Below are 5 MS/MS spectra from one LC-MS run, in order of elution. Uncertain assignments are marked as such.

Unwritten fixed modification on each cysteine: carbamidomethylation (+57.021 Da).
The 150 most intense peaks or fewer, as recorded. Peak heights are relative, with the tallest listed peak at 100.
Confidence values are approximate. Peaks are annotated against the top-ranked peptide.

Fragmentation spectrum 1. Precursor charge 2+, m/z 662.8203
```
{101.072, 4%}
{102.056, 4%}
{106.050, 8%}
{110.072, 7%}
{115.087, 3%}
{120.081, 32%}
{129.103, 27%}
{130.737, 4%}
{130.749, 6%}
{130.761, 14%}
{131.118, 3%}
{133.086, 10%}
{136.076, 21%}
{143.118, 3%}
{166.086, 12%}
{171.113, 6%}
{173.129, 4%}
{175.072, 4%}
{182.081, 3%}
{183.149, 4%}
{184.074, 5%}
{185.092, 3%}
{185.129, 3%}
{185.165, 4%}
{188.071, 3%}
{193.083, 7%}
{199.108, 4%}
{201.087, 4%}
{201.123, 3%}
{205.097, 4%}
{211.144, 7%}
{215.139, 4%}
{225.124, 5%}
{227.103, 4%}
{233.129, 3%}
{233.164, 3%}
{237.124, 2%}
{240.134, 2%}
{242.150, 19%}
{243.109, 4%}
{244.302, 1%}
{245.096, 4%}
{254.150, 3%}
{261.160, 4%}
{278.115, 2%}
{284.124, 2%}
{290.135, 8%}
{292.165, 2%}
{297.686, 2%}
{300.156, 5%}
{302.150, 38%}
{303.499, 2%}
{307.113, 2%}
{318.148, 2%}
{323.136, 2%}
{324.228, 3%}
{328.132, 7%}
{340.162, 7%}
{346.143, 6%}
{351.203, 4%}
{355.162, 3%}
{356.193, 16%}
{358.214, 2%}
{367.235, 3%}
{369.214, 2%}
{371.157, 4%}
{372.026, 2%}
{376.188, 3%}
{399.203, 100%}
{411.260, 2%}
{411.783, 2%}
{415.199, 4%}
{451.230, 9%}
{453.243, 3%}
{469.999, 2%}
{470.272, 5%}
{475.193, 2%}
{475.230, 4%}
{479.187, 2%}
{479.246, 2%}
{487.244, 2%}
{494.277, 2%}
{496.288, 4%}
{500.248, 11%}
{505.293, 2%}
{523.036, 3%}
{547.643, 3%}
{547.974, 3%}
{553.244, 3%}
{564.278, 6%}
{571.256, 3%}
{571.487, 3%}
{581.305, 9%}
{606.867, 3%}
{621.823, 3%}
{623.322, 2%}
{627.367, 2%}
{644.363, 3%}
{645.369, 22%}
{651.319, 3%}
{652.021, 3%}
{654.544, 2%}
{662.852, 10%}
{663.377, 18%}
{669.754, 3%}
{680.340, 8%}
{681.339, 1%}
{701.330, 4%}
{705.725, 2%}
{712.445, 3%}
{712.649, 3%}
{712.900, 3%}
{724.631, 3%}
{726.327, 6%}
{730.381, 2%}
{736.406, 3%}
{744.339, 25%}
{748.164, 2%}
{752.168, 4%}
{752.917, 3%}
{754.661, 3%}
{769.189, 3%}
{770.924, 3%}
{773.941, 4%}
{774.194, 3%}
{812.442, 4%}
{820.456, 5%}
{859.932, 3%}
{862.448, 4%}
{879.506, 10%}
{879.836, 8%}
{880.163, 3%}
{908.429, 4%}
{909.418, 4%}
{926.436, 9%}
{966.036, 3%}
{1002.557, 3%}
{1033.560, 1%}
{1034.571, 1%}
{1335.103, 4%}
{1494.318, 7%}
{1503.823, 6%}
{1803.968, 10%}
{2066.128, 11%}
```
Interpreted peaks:
y1 +W	205.097
y2 +P	302.150
y3 +P	399.203
y4 +T	500.248
y6 +PM(ox)	744.339
b2 +LQ	242.150
b3 +N	356.193
b4 +P	453.243
b5 +Q	581.305
b8 +PM(ox)T	926.436
y6-CH4SO	680.340
y6-H2O	726.327
b2-NH3	225.124
b5-NH3	564.278
b8-CH4SO	862.448
b8-H2O	908.429
b8-NH3	909.418
internal-PM(ox)T-H2O	328.132
internal-QNP	340.162
internal-PM(ox)T	346.143
internal-PQPM(ox)T	571.256
imm(Q)	101.072
y6-CH4SO iso1	681.339
Best hit: LQNPQPM(ox)TPPW [0.99]
Error: -1.6 ppm; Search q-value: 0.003; Observed mass: 1323.626 Da

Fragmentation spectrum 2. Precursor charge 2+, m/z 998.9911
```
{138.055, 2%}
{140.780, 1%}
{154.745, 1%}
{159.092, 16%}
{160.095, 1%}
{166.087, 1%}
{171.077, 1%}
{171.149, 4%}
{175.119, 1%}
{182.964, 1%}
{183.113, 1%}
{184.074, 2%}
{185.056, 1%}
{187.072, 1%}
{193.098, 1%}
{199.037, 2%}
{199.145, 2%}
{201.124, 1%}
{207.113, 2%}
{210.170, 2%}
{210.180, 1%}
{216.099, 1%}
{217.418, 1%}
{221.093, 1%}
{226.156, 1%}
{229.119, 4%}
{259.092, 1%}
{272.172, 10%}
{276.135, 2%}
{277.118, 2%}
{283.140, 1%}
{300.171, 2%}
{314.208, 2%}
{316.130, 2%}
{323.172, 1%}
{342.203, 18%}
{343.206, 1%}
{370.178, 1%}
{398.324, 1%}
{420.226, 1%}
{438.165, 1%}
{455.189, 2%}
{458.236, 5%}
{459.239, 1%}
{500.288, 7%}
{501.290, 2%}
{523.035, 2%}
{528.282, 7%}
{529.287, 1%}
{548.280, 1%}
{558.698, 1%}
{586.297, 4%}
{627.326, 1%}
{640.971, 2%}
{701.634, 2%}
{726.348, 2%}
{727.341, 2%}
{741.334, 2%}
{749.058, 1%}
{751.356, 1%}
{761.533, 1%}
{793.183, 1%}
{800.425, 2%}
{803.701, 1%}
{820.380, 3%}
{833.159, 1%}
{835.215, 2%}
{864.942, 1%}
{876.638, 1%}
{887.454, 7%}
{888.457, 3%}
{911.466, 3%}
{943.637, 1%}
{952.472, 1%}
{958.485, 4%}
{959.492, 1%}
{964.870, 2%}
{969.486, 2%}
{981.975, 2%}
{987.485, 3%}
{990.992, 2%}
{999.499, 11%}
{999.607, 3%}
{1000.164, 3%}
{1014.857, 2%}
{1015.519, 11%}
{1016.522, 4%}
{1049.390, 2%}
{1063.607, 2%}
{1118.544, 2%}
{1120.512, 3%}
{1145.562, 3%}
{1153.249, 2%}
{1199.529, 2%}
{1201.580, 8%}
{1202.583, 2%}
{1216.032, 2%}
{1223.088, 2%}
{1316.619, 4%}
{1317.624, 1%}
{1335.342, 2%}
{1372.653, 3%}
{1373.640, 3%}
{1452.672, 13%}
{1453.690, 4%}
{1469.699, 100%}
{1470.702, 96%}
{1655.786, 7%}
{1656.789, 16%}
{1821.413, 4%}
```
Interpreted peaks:
y1 +R	175.119
y2 +P	272.172
y4 +GE	458.236
y5 +Q	586.297
y7 +TL	800.425
y8 +S	887.454
y10 +GA	1015.519
y12 +GE	1201.580
y14 +GN	1372.653
y15 +P	1469.699
y16 +W	1655.786
b2 +ID	229.119
b3 +L	342.203
b4 +W	528.282
y15-NH3	1452.672
y15-H2O++	726.348
a2	201.124
a3	314.208
a4	500.288
internal-GE	187.072
internal-GAS	216.099
internal-LW	300.171
internal-PGNGE	455.189
imm(W)	159.092
imm(W) iso1	160.095
b3 iso1	343.206
y4 iso1	459.239
a4 iso1	501.290
b4 iso1	529.287
y8 iso1	888.457
y10 iso1	1016.522
y12 iso1	1202.583
y15 iso1	1470.702
Best hit: IDLWPGNGEGASTLQGEPR [0.99]
Error: +1.3 ppm; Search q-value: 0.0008; Observed mass: 1995.968 Da

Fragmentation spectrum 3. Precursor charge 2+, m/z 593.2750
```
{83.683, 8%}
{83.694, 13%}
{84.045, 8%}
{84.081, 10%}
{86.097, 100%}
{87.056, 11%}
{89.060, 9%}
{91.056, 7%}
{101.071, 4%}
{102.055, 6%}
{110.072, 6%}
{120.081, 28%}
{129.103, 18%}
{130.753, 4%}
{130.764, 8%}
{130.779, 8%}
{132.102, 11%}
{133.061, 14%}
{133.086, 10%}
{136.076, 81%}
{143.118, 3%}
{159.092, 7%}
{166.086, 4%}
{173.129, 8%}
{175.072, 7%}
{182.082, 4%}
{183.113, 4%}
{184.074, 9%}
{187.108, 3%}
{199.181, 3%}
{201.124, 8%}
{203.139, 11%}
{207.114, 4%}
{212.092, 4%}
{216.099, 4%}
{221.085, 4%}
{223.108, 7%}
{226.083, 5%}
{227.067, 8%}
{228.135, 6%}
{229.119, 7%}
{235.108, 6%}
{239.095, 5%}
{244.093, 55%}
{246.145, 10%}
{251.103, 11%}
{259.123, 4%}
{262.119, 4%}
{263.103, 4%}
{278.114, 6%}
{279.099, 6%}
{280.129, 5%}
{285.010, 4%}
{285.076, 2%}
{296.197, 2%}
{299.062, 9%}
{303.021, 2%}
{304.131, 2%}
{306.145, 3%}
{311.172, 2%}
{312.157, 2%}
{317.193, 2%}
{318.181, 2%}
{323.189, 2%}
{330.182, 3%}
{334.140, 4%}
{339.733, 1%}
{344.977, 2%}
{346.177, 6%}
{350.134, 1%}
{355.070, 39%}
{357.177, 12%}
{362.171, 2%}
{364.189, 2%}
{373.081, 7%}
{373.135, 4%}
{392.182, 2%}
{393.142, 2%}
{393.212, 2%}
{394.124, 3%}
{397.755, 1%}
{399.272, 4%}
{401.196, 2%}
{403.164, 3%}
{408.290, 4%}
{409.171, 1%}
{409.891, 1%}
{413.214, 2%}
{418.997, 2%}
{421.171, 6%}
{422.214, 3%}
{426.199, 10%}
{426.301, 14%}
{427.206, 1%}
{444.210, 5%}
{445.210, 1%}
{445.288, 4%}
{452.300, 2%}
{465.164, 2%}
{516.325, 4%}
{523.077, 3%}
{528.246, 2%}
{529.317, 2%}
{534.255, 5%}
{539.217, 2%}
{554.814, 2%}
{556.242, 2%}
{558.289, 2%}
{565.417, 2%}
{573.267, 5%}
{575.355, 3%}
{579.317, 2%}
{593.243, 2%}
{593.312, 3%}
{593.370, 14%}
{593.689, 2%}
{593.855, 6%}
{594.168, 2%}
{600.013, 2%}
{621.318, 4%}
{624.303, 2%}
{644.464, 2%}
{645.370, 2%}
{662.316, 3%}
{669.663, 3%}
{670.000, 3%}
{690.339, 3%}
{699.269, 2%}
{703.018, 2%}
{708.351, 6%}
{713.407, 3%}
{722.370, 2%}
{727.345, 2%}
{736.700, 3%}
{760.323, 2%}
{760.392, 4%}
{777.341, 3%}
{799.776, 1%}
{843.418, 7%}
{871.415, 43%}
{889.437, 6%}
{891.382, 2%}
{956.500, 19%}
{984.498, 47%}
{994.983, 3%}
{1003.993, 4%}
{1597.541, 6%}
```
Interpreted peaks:
y1 +L	132.102
y2 +N	246.145
b2 +DQ	244.093
b3 +I	357.177
b4 +S	444.210
b6 +FA	662.316
b7 +D	777.341
y2-H2O	228.135
y2-NH3	229.119
y3-NH3	392.182
b2-H2O	226.083
b2-NH3	227.067
b4-H2O	426.199
b5-H2O	573.267
a2	216.099
internal-SFA	306.145
internal-FAD	334.140
internal-ADY	350.134
internal-DYN	393.142
internal-SFAD	421.171
imm(Q-NH3)	84.045
imm(L/I)	86.097
imm(N)	87.056
imm(Q)	101.071
imm(F)	120.081
imm(Y)	136.076
b4-H2O iso1	427.206
b4 iso1	445.210
Best hit: DQISFADYNL [0.99]
Error: +0.4 ppm; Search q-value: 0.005; Observed mass: 1184.535 Da

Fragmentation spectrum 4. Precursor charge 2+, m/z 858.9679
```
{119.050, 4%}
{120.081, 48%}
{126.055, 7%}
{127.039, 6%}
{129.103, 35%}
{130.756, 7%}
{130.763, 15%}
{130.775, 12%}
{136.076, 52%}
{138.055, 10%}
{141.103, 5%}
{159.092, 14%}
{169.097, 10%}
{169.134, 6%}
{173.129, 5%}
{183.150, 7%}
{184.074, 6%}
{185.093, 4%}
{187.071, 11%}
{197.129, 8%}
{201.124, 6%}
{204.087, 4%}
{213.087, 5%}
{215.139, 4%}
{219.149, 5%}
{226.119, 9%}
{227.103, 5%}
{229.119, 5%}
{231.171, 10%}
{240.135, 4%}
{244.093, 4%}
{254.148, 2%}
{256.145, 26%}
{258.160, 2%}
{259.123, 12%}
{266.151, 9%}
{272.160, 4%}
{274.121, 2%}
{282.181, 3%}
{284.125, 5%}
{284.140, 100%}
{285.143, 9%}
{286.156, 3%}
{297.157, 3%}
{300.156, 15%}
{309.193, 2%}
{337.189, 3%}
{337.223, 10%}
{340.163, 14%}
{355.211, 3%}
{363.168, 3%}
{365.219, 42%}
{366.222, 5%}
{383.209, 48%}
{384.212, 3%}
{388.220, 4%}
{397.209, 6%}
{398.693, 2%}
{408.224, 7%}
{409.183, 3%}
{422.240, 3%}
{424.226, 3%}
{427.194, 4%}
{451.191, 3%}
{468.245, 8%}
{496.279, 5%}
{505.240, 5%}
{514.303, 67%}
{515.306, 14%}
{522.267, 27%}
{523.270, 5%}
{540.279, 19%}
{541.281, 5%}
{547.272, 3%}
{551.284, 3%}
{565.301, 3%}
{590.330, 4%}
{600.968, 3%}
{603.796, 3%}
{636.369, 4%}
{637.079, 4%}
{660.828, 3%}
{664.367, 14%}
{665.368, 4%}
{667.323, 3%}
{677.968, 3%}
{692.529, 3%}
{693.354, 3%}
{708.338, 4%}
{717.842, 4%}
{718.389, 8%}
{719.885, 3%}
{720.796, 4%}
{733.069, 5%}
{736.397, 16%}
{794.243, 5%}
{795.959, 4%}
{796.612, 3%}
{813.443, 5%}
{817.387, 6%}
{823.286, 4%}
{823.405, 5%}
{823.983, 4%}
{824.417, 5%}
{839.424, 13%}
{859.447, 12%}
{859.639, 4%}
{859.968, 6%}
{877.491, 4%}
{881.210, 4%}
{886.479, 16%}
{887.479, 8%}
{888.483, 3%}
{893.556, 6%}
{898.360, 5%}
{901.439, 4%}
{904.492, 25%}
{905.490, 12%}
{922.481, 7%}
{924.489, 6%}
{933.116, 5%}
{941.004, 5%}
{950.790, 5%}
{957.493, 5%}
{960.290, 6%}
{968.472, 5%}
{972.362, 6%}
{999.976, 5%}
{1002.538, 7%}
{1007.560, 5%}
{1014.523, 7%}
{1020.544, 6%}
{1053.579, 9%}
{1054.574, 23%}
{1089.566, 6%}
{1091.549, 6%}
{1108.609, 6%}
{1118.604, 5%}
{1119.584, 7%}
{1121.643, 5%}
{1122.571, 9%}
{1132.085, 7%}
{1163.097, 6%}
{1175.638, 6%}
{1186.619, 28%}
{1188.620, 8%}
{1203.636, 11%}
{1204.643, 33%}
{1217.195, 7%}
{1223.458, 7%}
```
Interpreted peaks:
y2 +VL	231.171
y4 +PW	514.303
y10	1053.579
b2 +DA	187.071
b3 +L	300.156
b4 +P	397.209
b5 +A	468.245
b6 +P	565.301
b7 +V	664.367
b13	1203.636
b13-NH3	1186.619
a3	272.160
a7	636.369
a13	1175.638
imm(W)	159.092
y4 iso1	515.306
b7 iso1	665.368
Best hit: DALPAPVPGANSIPWVL [0.90]
Error: -2.0 ppm; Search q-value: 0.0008; Observed mass: 1715.921 Da

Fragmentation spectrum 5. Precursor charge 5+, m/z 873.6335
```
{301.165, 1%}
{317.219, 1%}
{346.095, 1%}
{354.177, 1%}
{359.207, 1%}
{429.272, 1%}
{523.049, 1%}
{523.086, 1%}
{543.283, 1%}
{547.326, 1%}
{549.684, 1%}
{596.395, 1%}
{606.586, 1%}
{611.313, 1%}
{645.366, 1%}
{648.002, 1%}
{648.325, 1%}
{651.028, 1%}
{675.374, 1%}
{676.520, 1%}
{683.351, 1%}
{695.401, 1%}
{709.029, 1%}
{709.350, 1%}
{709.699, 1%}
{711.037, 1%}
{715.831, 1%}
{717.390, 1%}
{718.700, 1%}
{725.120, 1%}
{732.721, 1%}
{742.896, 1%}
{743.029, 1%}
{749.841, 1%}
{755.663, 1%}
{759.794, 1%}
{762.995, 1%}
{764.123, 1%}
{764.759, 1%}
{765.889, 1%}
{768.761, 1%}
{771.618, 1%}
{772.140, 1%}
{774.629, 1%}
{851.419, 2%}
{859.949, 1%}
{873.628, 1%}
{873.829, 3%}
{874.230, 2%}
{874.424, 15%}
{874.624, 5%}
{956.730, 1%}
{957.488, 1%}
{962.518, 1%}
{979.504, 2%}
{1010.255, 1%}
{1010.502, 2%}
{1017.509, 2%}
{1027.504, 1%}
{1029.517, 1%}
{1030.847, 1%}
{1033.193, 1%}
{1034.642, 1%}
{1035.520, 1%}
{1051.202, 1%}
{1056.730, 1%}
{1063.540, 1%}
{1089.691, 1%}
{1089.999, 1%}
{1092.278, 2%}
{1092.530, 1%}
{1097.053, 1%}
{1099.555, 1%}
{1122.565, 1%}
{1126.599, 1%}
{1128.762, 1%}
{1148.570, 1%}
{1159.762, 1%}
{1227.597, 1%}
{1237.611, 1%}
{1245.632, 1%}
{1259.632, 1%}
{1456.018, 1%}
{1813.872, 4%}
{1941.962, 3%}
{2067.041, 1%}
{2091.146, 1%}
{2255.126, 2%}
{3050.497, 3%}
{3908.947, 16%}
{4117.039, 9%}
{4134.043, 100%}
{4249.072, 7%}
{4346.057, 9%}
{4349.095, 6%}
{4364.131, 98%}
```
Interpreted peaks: no assignments
Best hit: not identified
Observed mass: 4363.131 Da

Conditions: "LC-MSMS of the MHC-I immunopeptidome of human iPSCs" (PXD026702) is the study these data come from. The sample originates from Homo sapiens. Sample preparation did not include digestion with a protease. MS/MS acquired on Q Exactive HF.